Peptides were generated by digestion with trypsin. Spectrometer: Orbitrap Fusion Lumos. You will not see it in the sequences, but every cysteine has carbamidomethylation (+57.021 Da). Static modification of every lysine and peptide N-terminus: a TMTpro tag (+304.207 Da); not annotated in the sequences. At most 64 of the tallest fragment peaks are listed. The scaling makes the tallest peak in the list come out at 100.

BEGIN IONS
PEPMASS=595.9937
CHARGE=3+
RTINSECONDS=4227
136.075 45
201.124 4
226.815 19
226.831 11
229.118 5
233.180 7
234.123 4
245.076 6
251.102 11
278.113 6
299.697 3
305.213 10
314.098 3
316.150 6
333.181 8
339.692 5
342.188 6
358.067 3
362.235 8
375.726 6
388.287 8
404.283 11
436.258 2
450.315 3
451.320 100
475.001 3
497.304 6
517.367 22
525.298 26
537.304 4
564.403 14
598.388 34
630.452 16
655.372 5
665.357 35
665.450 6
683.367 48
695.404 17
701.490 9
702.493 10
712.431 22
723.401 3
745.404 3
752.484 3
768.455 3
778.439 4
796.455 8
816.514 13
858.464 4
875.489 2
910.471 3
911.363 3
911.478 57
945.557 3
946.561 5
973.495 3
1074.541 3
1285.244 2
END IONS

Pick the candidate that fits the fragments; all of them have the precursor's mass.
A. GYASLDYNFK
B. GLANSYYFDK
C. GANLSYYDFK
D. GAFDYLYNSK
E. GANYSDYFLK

Option A: GYASLDYNFK. b and y ions matched in the spectrum: 11 for A, 2 for B, 4 for C, 2 for D and 3 for E.

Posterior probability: 99%
Assignments: immonium Y at 136.075; internal SL at 201.124; internal LD at 229.118; internal YN at 278.113; y2²⁺ at 299.697; whole tag at 305.213; internal SLD at 316.150; b1 at 362.235; y1 at 451.320; a2 at 497.304; b2 at 525.298; y2 at 598.388; a4 at 655.372; b4-H2O at 665.357; b4 at 683.367; y3-NH3 at 695.404; y3 at 712.431; a5 at 768.455; b5-H2O at 778.439; b5 at 796.455; y4-NH3 at 858.464; y4 at 875.489; b6 at 911.478; y5-NH3 at 973.495; b7 at 1074.541
Another precursor seems to contribute: VLLADESSTIK, 3+, precursor 595.36. Ions: b2 at 517.367; y2 at 564.403; b3 at 630.452; y3 at 665.450; b4 at 701.490; y4 at 752.484; b5 at 816.514; b6 at 945.557